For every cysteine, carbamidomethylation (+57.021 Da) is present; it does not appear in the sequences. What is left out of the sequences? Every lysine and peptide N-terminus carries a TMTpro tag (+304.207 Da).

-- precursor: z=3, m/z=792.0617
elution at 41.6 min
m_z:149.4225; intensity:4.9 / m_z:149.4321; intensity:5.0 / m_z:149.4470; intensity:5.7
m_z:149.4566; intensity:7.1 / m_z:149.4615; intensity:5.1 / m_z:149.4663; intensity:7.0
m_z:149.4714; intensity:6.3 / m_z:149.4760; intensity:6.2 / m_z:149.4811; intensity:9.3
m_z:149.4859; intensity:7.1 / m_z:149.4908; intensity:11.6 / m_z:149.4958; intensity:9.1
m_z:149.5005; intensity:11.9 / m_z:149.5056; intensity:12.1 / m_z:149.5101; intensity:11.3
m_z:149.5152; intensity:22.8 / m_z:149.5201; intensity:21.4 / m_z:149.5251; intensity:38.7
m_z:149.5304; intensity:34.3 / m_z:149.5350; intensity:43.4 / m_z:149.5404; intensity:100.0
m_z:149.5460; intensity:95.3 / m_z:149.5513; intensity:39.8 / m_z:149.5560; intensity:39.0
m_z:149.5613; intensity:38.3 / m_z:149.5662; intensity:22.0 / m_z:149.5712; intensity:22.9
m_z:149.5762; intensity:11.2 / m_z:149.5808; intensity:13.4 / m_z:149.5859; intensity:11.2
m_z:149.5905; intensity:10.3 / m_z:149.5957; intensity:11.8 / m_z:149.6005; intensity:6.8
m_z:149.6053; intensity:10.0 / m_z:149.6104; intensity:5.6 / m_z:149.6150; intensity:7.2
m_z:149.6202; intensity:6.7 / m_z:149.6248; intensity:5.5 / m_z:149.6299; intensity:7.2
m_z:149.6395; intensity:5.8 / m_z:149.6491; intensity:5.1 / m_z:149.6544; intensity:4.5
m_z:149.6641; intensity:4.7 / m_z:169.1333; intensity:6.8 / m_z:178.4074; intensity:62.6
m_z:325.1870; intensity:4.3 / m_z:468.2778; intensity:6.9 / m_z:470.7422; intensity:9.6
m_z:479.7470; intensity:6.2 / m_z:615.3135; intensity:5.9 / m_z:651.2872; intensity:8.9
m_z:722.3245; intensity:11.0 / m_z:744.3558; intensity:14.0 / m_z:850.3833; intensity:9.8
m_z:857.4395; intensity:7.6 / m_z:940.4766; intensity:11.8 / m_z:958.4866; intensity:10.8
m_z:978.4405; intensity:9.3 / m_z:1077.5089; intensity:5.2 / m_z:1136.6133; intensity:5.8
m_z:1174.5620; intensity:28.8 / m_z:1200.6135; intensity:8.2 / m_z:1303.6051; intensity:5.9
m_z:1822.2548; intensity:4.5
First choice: YM(ox)ELTIEPVQQAGCSATR
Reliability: 90%
Other possibilities: nothing close
Modified residues: oxidation on M2 | Share of listed intensity explained: 15% | Backbone bonds with an ion: 12 of 17 | Protein: Transmembrane protein 44 (TMEM44, Q2T9K0) | Precursor neutral mass: 2373.163 Da | Residues whose order the peaks leave open: G13-R18
Peaks accounted for:
m_z:149.4225; intensity:4.9; annotation:? / m_z:149.4321; intensity:5.0; annotation:? / m_z:149.4470; intensity:5.7; annotation:?
m_z:149.4566; intensity:7.1; annotation:? / m_z:149.4615; intensity:5.1; annotation:? / m_z:149.4663; intensity:7.0; annotation:?
m_z:149.4714; intensity:6.3; annotation:? / m_z:149.4760; intensity:6.2; annotation:? / m_z:149.4811; intensity:9.3; annotation:?
m_z:149.4859; intensity:7.1; annotation:? / m_z:149.4908; intensity:11.6; annotation:? / m_z:149.4958; intensity:9.1; annotation:?
m_z:149.5005; intensity:11.9; annotation:? / m_z:149.5056; intensity:12.1; annotation:? / m_z:149.5101; intensity:11.3; annotation:?
m_z:149.5152; intensity:22.8; annotation:? / m_z:149.5201; intensity:21.4; annotation:? / m_z:149.5251; intensity:38.7; annotation:?
m_z:149.5304; intensity:34.3; annotation:? / m_z:149.5350; intensity:43.4; annotation:? / m_z:149.5404; intensity:100.0; annotation:?
m_z:149.5460; intensity:95.3; annotation:? / m_z:149.5513; intensity:39.8; annotation:? / m_z:149.5560; intensity:39.0; annotation:?
m_z:149.5613; intensity:38.3; annotation:? / m_z:149.5662; intensity:22.0; annotation:? / m_z:149.5712; intensity:22.9; annotation:?
m_z:149.5762; intensity:11.2; annotation:? / m_z:149.5808; intensity:13.4; annotation:? / m_z:149.5859; intensity:11.2; annotation:?
m_z:149.5905; intensity:10.3; annotation:? / m_z:149.5957; intensity:11.8; annotation:? / m_z:149.6005; intensity:6.8; annotation:?
m_z:149.6053; intensity:10.0; annotation:? / m_z:149.6104; intensity:5.6; annotation:? / m_z:149.6150; intensity:7.2; annotation:?
m_z:149.6202; intensity:6.7; annotation:? / m_z:149.6248; intensity:5.5; annotation:? / m_z:149.6299; intensity:7.2; annotation:?
m_z:149.6395; intensity:5.8; annotation:? / m_z:149.6491; intensity:5.1; annotation:? / m_z:149.6544; intensity:4.5; annotation:?
m_z:149.6641; intensity:4.7; annotation:? / m_z:169.1333; intensity:6.8; annotation:? / m_z:178.4074; intensity:62.6; annotation:?
m_z:325.1870; intensity:4.3; annotation:? / m_z:468.2778; intensity:6.9; annotation:b1 / m_z:470.7422; intensity:9.6; annotation:?
m_z:479.7470; intensity:6.2; annotation:? / m_z:615.3135; intensity:5.9; annotation:b2 / m_z:651.2872; intensity:8.9; annotation:y6
m_z:722.3245; intensity:11.0; annotation:y7 / m_z:744.3558; intensity:14.0; annotation:b3 / m_z:850.3833; intensity:9.8; annotation:y8
m_z:857.4395; intensity:7.6; annotation:b4 / m_z:940.4766; intensity:11.8; annotation:b5-H2O / m_z:958.4866; intensity:10.8; annotation:b5
m_z:978.4405; intensity:9.3; annotation:y9 / m_z:1077.5089; intensity:5.2; annotation:y10 / m_z:1136.6133; intensity:5.8; annotation:b7-CH4SO
m_z:1174.5620; intensity:28.8; annotation:y11 / m_z:1200.6135; intensity:8.2; annotation:b7 / m_z:1303.6051; intensity:5.9; annotation:y12
m_z:1822.2548; intensity:4.5; annotation:?

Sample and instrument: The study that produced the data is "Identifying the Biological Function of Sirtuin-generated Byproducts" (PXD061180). Species sampled: Homo sapiens. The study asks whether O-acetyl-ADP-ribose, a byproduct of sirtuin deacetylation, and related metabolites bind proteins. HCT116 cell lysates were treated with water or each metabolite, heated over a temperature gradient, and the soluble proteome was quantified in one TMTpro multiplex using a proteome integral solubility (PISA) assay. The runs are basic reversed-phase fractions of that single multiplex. Sample details: strain: HCT116; material: cell lysate; extract: soluble fraction after 48-58 °C heat gradient; multiplexed treatments: water control, O-acetyl-ADP-ribose, ADP-ribose, nicotinamide, NAD, AMP (1 mM each). The protease used was trypsin. Fragmentation was carried out by HCD, with Orbitrap Fusion Lumos as the instrument.